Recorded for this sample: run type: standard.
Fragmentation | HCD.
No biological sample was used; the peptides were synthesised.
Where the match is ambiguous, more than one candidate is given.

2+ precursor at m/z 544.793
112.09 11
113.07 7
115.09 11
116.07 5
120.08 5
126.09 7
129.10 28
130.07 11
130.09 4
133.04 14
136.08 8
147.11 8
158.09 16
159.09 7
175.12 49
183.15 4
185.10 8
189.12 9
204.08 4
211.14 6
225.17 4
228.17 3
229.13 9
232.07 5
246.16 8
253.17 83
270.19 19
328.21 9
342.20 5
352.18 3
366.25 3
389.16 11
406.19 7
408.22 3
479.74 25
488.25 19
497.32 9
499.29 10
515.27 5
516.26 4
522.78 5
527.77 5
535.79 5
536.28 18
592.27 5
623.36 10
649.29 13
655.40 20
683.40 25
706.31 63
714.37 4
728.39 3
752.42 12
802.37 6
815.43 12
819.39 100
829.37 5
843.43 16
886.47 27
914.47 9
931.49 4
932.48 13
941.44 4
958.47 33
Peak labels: 175.12: y1 +R | 246.16: y2 +A | 406.19: y3 +C[Carbamidomethyl] | 592.27: y4 +W | 649.29: y5 +G | 706.31: y6 +G | 819.39: y7 +L | 488.25: y8++ +R | 270.19: b2 +IR | 497.32: b5 +LGG | 683.40: b6 +W | 342.20: b6++ | 843.43: b7 +C[Carbamidomethyl] | 914.47: b8 +A | 158.09: y1-NH3 | 229.13: y2-NH3 | 389.16: y3-NH3 | 802.37: y7-NH3 | 958.47: y8-NH3 | 479.74: y8-NH3++ | 253.17: b2-NH3 | 366.25: b3-NH3 | 655.40: a6 | 815.43: a7 | 886.47: a8 | 535.79: parent-H2O++ | 536.28: parent-NH3++ | 204.08: int(C[Carbamidomethyl]A-CO) | 232.07: int(C[Carbamidomethyl]A) | 112.09: imm(R-NH3) | 133.04: imm(C(cam)) | 159.09: imm(W)
Peptide: IRLGGWC[Carbamidomethyl]AR (prob. 99%)
Theoretical neutral mass: 1087.5709 Da